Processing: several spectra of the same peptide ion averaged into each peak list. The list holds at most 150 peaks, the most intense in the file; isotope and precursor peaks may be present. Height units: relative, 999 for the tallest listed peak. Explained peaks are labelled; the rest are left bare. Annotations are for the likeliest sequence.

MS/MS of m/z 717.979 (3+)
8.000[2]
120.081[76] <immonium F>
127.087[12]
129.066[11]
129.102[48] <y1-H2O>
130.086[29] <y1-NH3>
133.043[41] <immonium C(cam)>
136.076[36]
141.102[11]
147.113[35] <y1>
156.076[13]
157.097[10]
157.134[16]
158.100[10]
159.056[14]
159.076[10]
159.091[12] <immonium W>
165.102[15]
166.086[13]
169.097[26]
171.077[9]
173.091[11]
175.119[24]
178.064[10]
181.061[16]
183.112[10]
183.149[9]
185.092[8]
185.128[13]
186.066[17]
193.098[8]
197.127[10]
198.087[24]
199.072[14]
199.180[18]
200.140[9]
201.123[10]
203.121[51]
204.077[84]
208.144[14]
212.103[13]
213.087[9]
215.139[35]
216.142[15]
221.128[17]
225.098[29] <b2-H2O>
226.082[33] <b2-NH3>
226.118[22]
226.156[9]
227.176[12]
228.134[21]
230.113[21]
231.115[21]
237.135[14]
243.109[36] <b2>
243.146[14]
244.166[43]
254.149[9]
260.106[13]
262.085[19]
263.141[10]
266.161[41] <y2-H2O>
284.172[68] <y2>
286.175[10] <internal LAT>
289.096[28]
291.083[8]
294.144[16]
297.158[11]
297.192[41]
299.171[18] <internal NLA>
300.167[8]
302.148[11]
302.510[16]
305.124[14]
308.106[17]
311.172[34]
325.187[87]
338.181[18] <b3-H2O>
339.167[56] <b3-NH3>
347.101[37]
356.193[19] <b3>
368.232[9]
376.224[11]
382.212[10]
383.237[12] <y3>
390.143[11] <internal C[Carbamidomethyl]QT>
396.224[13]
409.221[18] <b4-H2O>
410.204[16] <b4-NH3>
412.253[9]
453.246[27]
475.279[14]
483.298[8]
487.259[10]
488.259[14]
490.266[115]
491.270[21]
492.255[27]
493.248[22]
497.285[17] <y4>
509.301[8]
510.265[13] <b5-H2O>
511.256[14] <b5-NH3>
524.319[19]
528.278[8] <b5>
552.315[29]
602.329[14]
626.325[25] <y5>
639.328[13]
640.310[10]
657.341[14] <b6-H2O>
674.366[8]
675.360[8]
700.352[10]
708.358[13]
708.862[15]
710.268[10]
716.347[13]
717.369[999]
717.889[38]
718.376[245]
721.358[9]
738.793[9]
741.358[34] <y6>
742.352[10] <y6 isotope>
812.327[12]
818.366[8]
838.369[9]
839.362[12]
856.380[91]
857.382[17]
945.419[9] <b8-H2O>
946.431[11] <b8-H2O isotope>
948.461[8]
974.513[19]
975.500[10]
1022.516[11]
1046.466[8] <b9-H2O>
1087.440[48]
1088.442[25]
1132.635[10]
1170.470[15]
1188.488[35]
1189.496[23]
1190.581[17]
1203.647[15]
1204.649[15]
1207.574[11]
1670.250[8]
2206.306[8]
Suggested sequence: QNLATFC[Carbamidomethyl]QTWD[Methylthio]DENVHK (very high)
Elemental formula: C91H134N26O31S2
Theoretical neutral mass: 2150.9150 Da
Explained intensity: 19%
Bond coverage: 9 of 16

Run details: Sample source (organism): Escherichia coli. The fragmentation method was HCD.